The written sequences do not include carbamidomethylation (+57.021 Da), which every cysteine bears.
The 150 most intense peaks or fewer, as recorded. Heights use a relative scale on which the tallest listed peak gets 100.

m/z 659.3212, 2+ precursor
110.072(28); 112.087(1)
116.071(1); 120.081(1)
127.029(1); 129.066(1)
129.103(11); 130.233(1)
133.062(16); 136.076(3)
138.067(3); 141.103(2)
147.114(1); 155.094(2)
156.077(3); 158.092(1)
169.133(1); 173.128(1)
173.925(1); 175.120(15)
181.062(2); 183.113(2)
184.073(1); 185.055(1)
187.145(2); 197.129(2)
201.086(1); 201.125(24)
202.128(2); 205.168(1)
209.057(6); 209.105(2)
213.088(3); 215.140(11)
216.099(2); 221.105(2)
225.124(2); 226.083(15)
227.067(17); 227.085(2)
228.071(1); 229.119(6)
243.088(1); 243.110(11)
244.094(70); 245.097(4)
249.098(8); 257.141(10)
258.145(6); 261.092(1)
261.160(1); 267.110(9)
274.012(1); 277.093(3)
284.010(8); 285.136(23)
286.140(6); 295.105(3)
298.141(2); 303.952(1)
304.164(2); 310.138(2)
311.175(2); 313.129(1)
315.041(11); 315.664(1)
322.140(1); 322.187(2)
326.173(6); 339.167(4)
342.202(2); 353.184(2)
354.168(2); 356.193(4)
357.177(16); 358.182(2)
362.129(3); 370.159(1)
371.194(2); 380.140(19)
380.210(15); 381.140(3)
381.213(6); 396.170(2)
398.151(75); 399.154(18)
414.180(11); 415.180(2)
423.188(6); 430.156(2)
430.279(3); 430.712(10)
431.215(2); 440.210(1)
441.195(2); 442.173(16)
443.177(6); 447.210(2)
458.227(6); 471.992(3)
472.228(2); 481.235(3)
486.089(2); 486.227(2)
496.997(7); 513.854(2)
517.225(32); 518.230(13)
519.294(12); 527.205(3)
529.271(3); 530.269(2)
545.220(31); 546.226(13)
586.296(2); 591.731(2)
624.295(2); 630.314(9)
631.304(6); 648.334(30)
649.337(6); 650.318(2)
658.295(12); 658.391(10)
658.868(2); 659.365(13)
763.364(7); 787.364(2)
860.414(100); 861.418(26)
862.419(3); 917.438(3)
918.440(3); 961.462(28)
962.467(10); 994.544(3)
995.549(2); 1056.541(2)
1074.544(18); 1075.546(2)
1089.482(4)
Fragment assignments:
112.087 → R-NH3 immonium
158.092 → y1-NH3
175.120 → y1
187.145 → int LT-CO
197.129 → int LT-H2O
213.088 → int PD
215.140 → int LT
216.099 → a2
226.083 → b2-H2O
227.067 → b2-NH3
227.085 → b2-H2O isotope
228.071 → b2-NH3 isotope
244.094 → b2
245.097 → b2 isotope
258.145 → int KE
304.164 → y2
315.664 → y5-H2O^2+
339.167 → b3-H2O
357.177 → b3
358.182 → b3 isotope
430.712 → y7^2+
431.215 → y7^2+ isotope
441.195 → b4-NH3
443.177 → int TPDE
458.227 → b4
472.228 → y8-H2O^2+
481.235 → y8^2+
519.294 → y4
631.304 → y5-NH3
648.334 → y5
649.337 → y5 isotope
650.318 → precursor-H2O^2+
763.364 → y6
860.414 → y7
861.418 → y7 isotope
862.419 → y7 2nd isotope
961.462 → y8
962.467 → y8 isotope
1056.541 → y9-H2O
1074.544 → y9
1075.546 → y9 isotope
Peptide candidates:
1. DQLTPDESKER (99%)
Observed mass: 1316.628 Da | Order not shown by the fragments: D1-Q2, S8-K9

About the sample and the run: Origin (species): Homo sapiens. Spectra were acquired by HCD fragmentation.